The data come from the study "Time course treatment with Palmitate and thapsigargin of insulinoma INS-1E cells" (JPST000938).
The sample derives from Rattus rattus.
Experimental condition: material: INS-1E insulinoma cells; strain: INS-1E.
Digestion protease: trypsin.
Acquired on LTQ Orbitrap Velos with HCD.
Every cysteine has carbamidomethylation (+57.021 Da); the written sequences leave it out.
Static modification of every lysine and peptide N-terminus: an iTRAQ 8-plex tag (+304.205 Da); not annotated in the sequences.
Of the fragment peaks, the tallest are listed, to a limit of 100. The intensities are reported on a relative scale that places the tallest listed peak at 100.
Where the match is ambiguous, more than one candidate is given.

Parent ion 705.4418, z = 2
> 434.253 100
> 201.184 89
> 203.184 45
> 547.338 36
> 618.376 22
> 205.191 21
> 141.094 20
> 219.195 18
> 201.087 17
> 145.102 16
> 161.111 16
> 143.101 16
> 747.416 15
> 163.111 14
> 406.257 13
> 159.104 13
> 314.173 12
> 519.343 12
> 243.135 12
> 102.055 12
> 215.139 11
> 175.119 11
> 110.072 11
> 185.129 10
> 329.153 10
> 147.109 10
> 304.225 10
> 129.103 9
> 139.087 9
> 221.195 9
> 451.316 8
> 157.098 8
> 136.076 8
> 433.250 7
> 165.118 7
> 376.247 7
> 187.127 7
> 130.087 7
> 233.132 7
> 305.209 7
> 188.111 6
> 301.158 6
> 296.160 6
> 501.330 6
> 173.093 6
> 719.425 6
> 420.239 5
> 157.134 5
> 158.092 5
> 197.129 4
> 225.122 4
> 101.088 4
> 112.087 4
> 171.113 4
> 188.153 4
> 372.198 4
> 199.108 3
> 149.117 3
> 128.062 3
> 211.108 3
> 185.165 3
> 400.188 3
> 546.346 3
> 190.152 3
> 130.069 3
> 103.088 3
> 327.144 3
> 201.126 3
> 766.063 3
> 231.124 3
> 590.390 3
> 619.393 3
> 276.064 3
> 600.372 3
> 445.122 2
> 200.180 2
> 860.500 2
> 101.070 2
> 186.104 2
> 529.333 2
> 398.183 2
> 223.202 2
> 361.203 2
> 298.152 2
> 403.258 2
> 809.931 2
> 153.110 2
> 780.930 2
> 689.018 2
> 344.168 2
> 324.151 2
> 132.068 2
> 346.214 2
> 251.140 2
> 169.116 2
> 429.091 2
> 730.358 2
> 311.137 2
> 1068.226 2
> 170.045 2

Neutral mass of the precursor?
Take the m/z, subtract 1.00728, multiply what remains by 2, and you get 1408.869 Da.

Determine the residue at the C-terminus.
K = lysine.

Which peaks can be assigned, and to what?
451.316 -> y1, 434.253 -> b1, 547.338 -> b2, 618.376 -> b3, 747.416 -> b4, 860.500 -> b5, 406.257 -> a1, 519.343 -> a2, 719.425 -> a4, 296.160 -> internal LAE-H2O, 314.173 -> internal LAE, 102.055 -> immonium E, 305.209 -> intact tag

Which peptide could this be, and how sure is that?
1. ELAELVK (prob. 0.99)

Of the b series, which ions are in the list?
b1, b2, b3, b4 and b5.

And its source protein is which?
Potassium channel subfamily T member 2 (Kcnt2, Q6UVM4, Rattus norvegicus), residues 1058 to 1064; number of other genes with the same peptide: 2.

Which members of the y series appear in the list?
y1.